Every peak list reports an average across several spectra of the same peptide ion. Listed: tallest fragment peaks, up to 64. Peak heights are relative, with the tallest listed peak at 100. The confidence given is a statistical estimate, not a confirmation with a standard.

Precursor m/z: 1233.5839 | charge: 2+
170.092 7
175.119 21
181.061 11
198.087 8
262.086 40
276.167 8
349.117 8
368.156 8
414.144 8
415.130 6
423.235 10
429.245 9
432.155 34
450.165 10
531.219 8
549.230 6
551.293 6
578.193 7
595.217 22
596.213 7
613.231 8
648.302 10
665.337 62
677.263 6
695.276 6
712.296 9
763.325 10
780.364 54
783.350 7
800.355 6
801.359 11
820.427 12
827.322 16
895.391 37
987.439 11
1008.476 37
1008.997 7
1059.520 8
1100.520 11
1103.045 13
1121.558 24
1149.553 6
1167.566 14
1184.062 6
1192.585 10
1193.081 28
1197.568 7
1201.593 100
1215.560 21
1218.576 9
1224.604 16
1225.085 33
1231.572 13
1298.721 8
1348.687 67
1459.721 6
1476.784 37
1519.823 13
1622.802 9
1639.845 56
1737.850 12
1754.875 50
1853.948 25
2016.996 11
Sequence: NM[Oxidation]STYVDYKINLLDDNQFTR 0.99
Monoisotopic mass: 2465.1533 Da
Matched intensity: 77%
Bond coverage: 18 of 19
Source protein: Outer membrane porin C (ompC, P06996)
Position in protein: 330-349
Order not shown by the fragments: N1-M2
Matched peaks:
170.092 7 unassigned
175.119 21 y1
181.061 11 unassigned
198.087 8 b2-CH4SO
262.086 40 b2
276.167 8 y2
349.117 8 b3
368.156 8 unassigned
414.144 8 unassigned
415.130 6 unassigned
423.235 10 y3
429.245 9 unassigned
432.155 34 b4-H2O
450.165 10 b4
531.219 8 unassigned
549.230 6 b5-CH4SO
551.293 6 y4
578.193 7 unassigned
595.217 22 b5-H2O
596.213 7 b5-H2O M+1
613.231 8 b5
648.302 10 b6-CH4SO
665.337 62 y5
677.263 6 unassigned
695.276 6 b6-NH3
712.296 9 b6
763.325 10 b7-CH4SO
780.364 54 y6
783.350 7 unassigned
800.355 6 unassigned
801.359 11 unassigned
820.427 12 y13 2+
827.322 16 b7
895.391 37 y7
987.439 11 unassigned
1008.476 37 y8
1008.997 7 y16 2+
1059.520 8 y17 2+
1100.520 11 unassigned
1103.045 13 y18 2+
1121.558 24 y9
1149.553 6 unassigned
1167.566 14 y19-H2O 2+
1184.062 6 unassigned
1192.585 10 unassigned
1193.081 28 unassigned
1197.568 7 unassigned
1201.593 100 precursor-CH4SO 2+
1215.560 21 unassigned
1218.576 9 y10-NH3
1224.604 16 unassigned
1225.085 33 unassigned
1231.572 13 b10
1298.721 8 unassigned
1348.687 67 y11
1459.721 6 unassigned
1476.784 37 y12
1519.823 13 unassigned
1622.802 9 b14-CH4SO
1639.845 56 y13
1737.850 12 y14-NH3
1754.875 50 y14
1853.948 25 y15
2016.996 11 y16

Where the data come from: The sample material stems from Escherichia coli. How were the ions fragmented? By HCD.